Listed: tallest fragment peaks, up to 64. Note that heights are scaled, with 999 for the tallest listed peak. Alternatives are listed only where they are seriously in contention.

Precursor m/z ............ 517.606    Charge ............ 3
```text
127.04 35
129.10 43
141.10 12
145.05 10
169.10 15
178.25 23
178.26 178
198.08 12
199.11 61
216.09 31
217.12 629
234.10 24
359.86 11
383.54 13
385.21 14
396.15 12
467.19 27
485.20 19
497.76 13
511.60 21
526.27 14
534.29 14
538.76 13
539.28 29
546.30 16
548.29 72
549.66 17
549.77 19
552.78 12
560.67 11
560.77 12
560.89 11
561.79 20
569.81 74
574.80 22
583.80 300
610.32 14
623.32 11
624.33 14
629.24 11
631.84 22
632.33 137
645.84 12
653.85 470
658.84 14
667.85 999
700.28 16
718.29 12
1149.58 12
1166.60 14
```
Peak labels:
y2: 217.12
y4: 385.21
b11²⁺: 497.76
b12²⁺: 548.29
b13: 1166.60
b13²⁺: 583.80
b14²⁺: 632.33
b15²⁺: 667.85
y2-H2O: 199.11
y6-H2O: 539.28
y7-H2O: 610.32
b13-NH3: 1149.58
b13-H2O²⁺: 574.80
b14-H2O²⁺: 623.32
b15-H2O²⁺: 658.84
precursor-H2O³⁺: 511.60
internal AP-CO: 141.10
internal AP: 169.10
Sequence: GGERRGAPAAATAPAPT
Confidence: high, 90%
Modifications: none; Calculated mass: 1549.7961 Da; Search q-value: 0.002; Measured neutral mass: 1549.796 Da

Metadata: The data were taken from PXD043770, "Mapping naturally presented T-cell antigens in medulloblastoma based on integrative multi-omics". Source organism: Homo sapiens. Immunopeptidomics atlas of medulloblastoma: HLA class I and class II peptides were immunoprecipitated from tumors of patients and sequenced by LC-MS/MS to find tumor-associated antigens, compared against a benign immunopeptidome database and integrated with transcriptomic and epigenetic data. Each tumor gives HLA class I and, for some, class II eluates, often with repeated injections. The sample: material: brain tumor tissue; clinical group: medulloblastoma; extract: HLA class II immunoprecipitation (Tü39 and L243). These are peptides measured without any protease digest. Acquisition: HCD on Orbitrap Fusion Lumos.